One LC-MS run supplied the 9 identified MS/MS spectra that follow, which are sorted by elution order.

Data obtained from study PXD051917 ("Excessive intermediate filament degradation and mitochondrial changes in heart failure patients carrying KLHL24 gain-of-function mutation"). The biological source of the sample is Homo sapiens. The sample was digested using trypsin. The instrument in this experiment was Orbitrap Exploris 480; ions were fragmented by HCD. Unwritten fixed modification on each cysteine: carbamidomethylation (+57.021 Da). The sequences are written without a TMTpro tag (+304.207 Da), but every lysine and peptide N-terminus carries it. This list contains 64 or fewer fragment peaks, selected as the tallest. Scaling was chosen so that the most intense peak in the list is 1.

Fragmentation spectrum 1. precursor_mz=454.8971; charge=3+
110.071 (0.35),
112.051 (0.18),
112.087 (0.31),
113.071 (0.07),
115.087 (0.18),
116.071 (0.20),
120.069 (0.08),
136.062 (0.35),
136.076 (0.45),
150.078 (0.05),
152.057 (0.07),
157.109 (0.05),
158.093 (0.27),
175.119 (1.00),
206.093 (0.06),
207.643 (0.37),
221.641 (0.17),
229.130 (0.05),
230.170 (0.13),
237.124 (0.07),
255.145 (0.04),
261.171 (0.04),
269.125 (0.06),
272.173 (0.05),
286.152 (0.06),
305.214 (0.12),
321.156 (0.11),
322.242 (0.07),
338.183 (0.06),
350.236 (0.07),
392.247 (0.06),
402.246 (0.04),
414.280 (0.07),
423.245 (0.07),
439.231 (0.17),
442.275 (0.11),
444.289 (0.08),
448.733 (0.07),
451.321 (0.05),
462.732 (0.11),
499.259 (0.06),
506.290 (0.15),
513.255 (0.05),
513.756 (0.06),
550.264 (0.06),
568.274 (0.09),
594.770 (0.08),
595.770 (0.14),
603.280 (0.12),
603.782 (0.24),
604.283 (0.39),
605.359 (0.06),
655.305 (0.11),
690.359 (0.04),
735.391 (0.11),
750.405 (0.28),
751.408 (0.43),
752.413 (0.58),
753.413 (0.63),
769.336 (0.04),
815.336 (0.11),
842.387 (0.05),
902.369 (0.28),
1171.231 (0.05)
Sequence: RSCSETYR 99%
Elemental formula: C49[13C]7H92N16[15N]2O19S; Calculated mass: 1361.6682 Da; Mass error: +0.9 ppm; Intensity explained: 33%; From protein: Signal-induced proliferation-associated 1-like protein 1 (SIPA1L1, O43166); Measured neutral mass: 1361.669 Da; Residues the ladder does not order: none
Peak assignments: 112.087 Imm-R-NH3, 136.076 Imm-Y, 157.109 y1-H2O, 158.093 y1-NH3, 175.119 y1, 305.214 tag ion, 321.156 y2-NH3, 338.183 y2, 439.231 y3, 462.732 b5++, 513.255 b6++, 513.756 b6++ isotope, 550.264 y4-H2O, 568.274 y4, 655.305 y5, 815.336 y6, 902.369 y7

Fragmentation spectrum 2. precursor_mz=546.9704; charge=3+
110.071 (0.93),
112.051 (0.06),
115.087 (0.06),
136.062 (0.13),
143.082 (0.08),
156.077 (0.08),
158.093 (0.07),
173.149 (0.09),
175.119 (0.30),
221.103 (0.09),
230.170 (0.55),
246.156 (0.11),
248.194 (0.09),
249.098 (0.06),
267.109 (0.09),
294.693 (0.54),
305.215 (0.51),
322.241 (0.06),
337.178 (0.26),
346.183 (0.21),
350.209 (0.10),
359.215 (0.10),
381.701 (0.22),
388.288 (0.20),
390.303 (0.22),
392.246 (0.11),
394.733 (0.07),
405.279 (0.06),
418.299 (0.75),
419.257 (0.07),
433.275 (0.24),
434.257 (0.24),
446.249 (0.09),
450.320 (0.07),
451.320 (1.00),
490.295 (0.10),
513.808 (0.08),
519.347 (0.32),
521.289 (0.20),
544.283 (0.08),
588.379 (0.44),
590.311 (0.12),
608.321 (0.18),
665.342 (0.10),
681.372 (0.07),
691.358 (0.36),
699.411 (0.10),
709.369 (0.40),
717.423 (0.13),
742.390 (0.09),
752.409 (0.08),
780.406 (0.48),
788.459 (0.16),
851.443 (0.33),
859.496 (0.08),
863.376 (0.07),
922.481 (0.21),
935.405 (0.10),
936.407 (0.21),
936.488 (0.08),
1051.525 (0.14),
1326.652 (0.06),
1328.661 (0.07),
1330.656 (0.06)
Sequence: SESTAAAEHK 99%
Elemental formula: C57[13C]14H117N15[15N]4O24; Calculated mass: 1637.8870 Da; Mass error: +1.4 ppm; Intensity explained: 56%; From protein: Phosphoenolpyruvate carboxykinase [GTP], mitochondrial (PCK2, Q16822); Measured neutral mass: 1637.889 Da; Residues the ladder does not order: none
Peak assignments: 110.071 Imm-H, 115.087 internal AA-CO, 143.082 internal AA, 249.098 internal EH-H2O, 267.109 internal EH, 294.693 y2++, 305.215 tag ion, 350.209 y3-H2O++, 359.215 y3++, 392.246 b1, 394.733 y4++, 451.320 y1, 521.289 b2, 588.379 y2, 590.311 b3-H2O, 608.321 b3, 681.372 a4, 691.358 b4-H2O, 699.411 y3-H2O, 709.369 b4, 717.423 y3, 752.409 a5, 780.406 b5, 788.459 y4, 851.443 b6, 859.496 y5, 922.481 b7, 1051.525 b8

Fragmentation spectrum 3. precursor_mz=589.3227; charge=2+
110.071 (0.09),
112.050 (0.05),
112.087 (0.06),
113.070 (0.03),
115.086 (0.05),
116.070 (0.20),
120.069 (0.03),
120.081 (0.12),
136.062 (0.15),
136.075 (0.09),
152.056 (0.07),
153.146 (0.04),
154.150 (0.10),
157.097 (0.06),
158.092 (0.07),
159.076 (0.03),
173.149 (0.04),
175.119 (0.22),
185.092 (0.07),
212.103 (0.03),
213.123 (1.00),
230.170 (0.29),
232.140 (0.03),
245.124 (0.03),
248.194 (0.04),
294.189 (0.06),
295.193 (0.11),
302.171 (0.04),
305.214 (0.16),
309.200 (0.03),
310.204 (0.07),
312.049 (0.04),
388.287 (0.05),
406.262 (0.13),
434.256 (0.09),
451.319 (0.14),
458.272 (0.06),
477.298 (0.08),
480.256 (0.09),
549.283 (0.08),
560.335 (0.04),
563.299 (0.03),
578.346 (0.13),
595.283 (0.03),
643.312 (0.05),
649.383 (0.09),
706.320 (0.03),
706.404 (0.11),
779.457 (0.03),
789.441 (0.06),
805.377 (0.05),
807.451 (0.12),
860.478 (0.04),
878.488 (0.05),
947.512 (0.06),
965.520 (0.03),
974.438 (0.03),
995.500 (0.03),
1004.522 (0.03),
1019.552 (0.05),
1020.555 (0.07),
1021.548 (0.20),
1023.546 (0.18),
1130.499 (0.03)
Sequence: TATAGTASPP 99%
Elemental formula: C44[13C]7H85N11[15N]2O18; Calculated mass: 1176.6311 Da; Mass error: -0.2 ppm; Intensity explained: 40%; From protein: Monoglyceride lipase (MGLL, Q99685); Measured neutral mass: 1176.631 Da; Residues the ladder does not order: none
Peak assignments: 116.070 y1, 213.123 y2, 305.214 tag ion, 406.262 b1, 477.298 b2, 560.335 b3-H2O, 578.346 b3, 649.383 b4, 706.404 b5, 779.457 a6, 789.441 b6-H2O, 807.451 b6, 860.478 b7-H2O, 878.488 b7, 947.512 b8-H2O, 965.520 b8

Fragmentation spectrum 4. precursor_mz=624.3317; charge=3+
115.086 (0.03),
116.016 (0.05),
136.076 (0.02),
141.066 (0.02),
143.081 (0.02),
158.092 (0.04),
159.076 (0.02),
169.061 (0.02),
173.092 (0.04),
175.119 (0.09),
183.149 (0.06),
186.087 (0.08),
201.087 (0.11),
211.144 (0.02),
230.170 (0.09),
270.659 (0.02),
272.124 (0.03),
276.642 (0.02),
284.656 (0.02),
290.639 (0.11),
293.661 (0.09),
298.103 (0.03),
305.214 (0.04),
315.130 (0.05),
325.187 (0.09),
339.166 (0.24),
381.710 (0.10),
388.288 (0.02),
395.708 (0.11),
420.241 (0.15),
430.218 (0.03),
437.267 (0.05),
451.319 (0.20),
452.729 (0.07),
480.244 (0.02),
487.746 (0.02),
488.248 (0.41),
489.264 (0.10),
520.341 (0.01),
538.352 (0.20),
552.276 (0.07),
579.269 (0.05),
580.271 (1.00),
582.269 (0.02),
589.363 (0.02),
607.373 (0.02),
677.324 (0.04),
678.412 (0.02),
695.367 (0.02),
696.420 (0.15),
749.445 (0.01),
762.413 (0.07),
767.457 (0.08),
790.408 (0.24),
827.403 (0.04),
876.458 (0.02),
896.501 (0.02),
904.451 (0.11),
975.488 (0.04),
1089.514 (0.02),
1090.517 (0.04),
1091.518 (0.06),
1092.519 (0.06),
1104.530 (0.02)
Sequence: DCPLNAEAASSK 99%
Elemental formula: C66[13C]14H133N17[15N]4O27S; Calculated mass: 1869.9752 Da; Mass error: -1.0 ppm; Intensity explained: 61%; From protein: AP-1 complex subunit beta-1 (AP1B1, Q10567); Measured neutral mass: 1869.973 Da; Residues the ladder does not order: A9-S10
Peak assignments: 115.086 internal AA-CO, 141.066 internal AS-H2O, 143.081 internal AA, 158.092 internal NA-CO, 159.076 internal AS, 173.092 internal AE-CO, 183.149 internal PL-CO, 186.087 internal NA, 201.087 internal AE, 211.144 internal PL, 272.124 internal AEA, 305.214 tag ion, 315.130 internal NAE, 325.187 internal PLN, 420.241 b1, 451.319 y1, 520.341 y2-H2O, 538.352 y2, 552.276 a2, 580.271 b2, 607.373 y3-H2O, 677.324 b3, 678.412 y4-H2O, 696.420 y4, 749.445 y5-H2O, 762.413 a4, 767.457 y5, 790.408 b4, 876.458 a5, 896.501 y6, 904.451 b5, 975.488 b6, 1104.530 b7

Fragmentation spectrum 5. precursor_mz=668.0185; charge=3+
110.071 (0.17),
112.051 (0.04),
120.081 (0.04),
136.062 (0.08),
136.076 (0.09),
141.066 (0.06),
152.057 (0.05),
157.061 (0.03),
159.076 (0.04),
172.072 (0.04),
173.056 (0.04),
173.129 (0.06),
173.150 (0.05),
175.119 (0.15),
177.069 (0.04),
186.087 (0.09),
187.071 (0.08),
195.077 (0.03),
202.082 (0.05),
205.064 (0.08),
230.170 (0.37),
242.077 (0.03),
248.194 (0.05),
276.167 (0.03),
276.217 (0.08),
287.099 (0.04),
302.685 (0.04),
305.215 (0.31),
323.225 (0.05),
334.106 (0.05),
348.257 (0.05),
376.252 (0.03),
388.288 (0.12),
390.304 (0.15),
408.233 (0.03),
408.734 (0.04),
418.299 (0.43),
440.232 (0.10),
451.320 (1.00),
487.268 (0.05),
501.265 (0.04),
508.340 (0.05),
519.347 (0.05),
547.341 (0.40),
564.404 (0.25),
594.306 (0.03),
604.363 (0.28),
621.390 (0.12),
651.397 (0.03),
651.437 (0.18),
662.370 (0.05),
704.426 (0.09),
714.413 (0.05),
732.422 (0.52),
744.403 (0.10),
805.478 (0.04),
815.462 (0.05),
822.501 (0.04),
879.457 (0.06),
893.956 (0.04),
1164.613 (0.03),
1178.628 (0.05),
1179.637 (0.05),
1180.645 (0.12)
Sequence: LEGQM[+15.9949]GEDGNSIK 99%
Elemental formula: C71[13C]14H142N18[15N]4O30S; Calculated mass: 2001.0334 Da; Mass error: +0.1 ppm; Intensity explained: 63%; From protein: Neural cell adhesion molecule 1 (NCAM1, P13591); Measured neutral mass: 2001.034 Da; Residues the ladder does not order: G6-D8, G9-N10
Peak assignments: 159.076 internal EG-CO, 172.072 internal GN, 173.056 internal DG, 177.069 internal M[+15.9949]G-CO, 186.087 internal GQ, 187.071 internal EG, 202.082 internal NS, 205.064 internal M[+15.9949]G, 287.099 internal DGN, 305.215 tag ion, 334.106 internal M[+15.9949]GE, 390.304 a1, 418.299 b1, 451.320 y1, 519.347 a2, 547.341 b2, 564.404 y2, 604.363 b3, 651.437 y3, 704.426 a4, 714.413 b4-H2O, 732.422 b4, 805.478 y5-NH3, 815.462 b5-CH4SO, 822.501 y5, 879.457 b5

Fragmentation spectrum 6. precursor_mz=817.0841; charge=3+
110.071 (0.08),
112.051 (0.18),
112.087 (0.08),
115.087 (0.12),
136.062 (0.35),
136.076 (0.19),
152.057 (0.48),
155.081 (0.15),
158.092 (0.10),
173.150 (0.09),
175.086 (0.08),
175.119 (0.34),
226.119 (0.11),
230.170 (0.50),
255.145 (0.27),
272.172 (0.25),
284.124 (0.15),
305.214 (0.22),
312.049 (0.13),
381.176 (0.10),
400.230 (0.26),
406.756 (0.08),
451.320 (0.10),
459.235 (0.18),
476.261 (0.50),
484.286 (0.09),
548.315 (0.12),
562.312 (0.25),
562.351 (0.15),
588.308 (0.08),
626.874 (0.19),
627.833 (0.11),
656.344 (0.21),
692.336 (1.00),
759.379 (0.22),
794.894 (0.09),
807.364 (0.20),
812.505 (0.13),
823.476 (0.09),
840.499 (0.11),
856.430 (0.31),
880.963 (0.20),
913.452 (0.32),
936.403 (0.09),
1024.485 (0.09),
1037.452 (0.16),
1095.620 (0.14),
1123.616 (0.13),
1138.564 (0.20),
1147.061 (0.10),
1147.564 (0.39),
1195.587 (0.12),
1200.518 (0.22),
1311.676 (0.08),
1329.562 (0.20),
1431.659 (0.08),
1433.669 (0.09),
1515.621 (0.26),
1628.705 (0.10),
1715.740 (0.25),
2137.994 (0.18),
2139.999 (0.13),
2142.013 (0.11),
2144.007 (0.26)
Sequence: RGPPGAPGEMGPQGPPGEPGFR 90%
Elemental formula: C101[13C]7H166N30[15N]2O31S; Calculated mass: 2448.2293 Da; Mass error: +0.5 ppm; Intensity explained: 35%; From protein: Collagen alpha-2(IV) chain (COL4A2, P08572); Measured neutral mass: 2448.230 Da; Residues the ladder does not order: R1-A6, P7-E9, P12-Q13, P16-E18, P19-F21
Peak assignments: 112.087 Imm-R-NH3, 158.092 y1-NH3, 175.119 y1, 226.119 internal PGA, 284.124 internal PGE, 305.214 tag ion, 381.176 internal PPGE, 459.235 y4-NH3, 476.261 y4, 562.312 b9++, 627.833 b10++, 656.344 b11++, 759.379 y7, 812.505 a6, 823.476 b6-NH3, 840.499 b6, 856.430 y8, 913.452 y9, 1024.485 y10-NH3, 1095.620 a9, 1123.616 b9, 1138.564 y11, 1195.587 y12, 1311.676 b11

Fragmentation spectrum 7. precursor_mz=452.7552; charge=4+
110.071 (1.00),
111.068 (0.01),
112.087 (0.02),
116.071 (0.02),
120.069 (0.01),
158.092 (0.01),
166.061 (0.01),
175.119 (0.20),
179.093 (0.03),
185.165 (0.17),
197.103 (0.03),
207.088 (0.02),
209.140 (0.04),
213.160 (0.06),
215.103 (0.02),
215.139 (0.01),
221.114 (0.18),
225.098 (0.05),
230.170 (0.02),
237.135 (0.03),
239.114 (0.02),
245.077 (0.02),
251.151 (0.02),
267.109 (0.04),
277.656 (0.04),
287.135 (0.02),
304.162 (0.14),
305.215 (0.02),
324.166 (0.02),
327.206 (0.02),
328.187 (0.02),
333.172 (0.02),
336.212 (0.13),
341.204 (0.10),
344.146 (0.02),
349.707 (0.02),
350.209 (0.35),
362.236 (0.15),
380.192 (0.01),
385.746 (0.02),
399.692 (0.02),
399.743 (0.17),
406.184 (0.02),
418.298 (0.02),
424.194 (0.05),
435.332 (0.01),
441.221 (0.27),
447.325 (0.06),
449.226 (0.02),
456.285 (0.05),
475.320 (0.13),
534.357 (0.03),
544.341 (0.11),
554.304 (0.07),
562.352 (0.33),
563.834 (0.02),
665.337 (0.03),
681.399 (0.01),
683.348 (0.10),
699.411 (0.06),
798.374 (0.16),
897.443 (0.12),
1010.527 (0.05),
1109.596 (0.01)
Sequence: GISHVIVDEIHER 99%
Elemental formula: C73[13C]7H131N21[15N]2O24; Calculated mass: 1806.9913 Da; Mass error: +0.2 ppm; Intensity explained: 92%; From protein: ATP-dependent RNA helicase A (DHX9, Q08211); Measured neutral mass: 1806.992 Da; Residues the ladder does not order: none
Peak assignments: 110.071 Imm-H, 112.087 Imm-R-NH3, 158.092 y1-NH3, 175.119 y1, 185.165 internal VI-CO, 197.103 internal SH-CO, 207.088 internal SH-H2O, 209.140 internal HV-CO, 213.160 internal VI, 215.103 internal VD, 221.114 y3++, 225.098 internal SH, 237.135 internal HV, 239.114 internal HE-CO, 245.077 internal DE, 251.151 internal IH, 267.109 internal HE, 277.656 y4++, 287.135 y2-NH3, 304.162 y2, 305.215 tag ion, 324.166 internal SHV, 328.187 internal IVD, 333.172 y5-H2O++, 341.204 b4-H2O++, 344.146 internal VDE, 350.209 b4++, 362.236 b1, 380.192 internal EIH, 399.692 y6++, 399.743 b5++, 424.194 y3-NH3, 441.221 y3, 447.325 a2, 449.226 y7++, 456.285 b6++, 475.320 b2, 534.357 a3, 544.341 b3-H2O, 554.304 y4, 562.352 b3, 665.337 y5-H2O, 681.399 b4-H2O, 683.348 y5, 699.411 b4, 798.374 y6, 897.443 y7, 1010.527 y8, 1109.596 y9

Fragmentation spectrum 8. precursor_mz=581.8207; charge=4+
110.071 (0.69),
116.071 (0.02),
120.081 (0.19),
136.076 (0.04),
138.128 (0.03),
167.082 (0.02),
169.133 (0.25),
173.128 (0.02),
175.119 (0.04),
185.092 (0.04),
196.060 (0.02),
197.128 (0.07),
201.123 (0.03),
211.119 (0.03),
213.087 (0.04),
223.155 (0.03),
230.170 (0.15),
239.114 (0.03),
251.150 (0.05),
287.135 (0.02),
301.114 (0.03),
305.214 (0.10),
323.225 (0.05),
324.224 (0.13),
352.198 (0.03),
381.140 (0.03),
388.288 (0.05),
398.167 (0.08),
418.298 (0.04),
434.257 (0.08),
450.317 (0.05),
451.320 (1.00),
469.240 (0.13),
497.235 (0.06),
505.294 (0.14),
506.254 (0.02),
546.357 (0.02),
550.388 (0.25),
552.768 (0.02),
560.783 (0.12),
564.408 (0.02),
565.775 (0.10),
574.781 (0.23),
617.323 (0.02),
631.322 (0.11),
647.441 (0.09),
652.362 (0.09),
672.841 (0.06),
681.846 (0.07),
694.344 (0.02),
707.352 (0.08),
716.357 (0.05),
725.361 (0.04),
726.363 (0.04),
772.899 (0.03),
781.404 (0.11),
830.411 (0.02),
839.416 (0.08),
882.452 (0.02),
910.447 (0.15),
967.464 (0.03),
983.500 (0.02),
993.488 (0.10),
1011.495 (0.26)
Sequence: EAFEETHLTSLDPVK 99%
Elemental formula: C92[13C]14H168N20[15N]4O33; Calculated mass: 2323.2557 Da; Mass error: -0.9 ppm; Intensity explained: 79%; From protein: Pyridoxine-5'-phosphate oxidase (PNPO, Q9NVS9); Measured neutral mass: 2323.254 Da; Residues the ladder does not order: L11-D12
Peak assignments: 110.071 Imm-H, 120.081 Imm-F, 169.133 internal PV-CO, 173.128 internal SL-CO, 185.092 internal DP-CO, 197.128 internal PV, 201.123 internal SL, 211.119 internal TH-CO, 213.087 internal DP, 223.155 internal HL-CO, 239.114 internal TH, 251.150 internal HL, 305.214 tag ion, 324.224 y3++, 352.198 internal THL, 434.257 b1, 451.320 y1, 505.294 b2, 550.388 y2, 565.775 b7-H2O++, 574.781 b7++, 631.322 b8++, 647.441 y3, 652.362 b3, 672.841 b9-H2O++, 681.846 b9++, 716.357 b10-H2O++, 725.361 b10++, 772.899 b11-H2O++, 781.404 b4, 830.411 b12-H2O++, 839.416 b12++, 882.452 a5, 910.447 b5, 983.500 a6, 993.488 b6-H2O, 1011.495 b6

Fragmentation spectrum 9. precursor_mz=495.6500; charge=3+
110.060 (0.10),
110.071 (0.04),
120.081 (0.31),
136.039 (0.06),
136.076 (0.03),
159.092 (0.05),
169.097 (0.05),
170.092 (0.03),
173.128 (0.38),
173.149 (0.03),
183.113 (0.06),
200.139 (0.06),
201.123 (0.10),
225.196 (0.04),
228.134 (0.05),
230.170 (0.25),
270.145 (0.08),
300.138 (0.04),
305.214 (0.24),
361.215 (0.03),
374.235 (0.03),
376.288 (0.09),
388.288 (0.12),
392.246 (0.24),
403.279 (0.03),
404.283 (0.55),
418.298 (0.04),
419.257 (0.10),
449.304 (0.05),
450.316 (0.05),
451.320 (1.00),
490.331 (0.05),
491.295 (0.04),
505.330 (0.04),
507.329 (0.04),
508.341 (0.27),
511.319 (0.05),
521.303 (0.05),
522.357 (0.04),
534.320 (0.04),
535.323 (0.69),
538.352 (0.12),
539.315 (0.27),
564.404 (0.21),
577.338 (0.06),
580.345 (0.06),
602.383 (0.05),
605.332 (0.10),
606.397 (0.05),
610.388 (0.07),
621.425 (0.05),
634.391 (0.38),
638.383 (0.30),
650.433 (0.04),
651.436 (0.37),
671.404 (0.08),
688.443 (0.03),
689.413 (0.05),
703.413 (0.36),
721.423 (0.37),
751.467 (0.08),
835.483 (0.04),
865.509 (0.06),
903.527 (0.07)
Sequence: VMVSISLK 99%
Elemental formula: C55[13C]14H123N11[15N]4O17S; Calculated mass: 1483.9293 Da; Mass error: -0.8 ppm; Intensity explained: 56%; From protein: Actin-related protein 2/3 complex subunit 2 (ARPC2, O15144); Measured neutral mass: 1483.928 Da; Residues the ladder does not order: none
Peak assignments: 173.128 internal SI-CO, 183.113 internal SI-H2O, 201.123 internal SI, 305.214 tag ion, 376.288 a1, 404.283 b1, 451.320 y1, 507.329 a2, 535.323 b2, 564.404 y2, 606.397 a3, 634.391 b3, 651.436 y3, 703.413 b4-H2O, 721.423 b4, 903.527 b6-H2O
Looks chimeric with: SFVLNLGK, 3+, precursor 495.98. Ions: 508.341 y2, 539.315 b2, 621.425 y3, 638.383 b3, 751.467 b4, 865.509 b5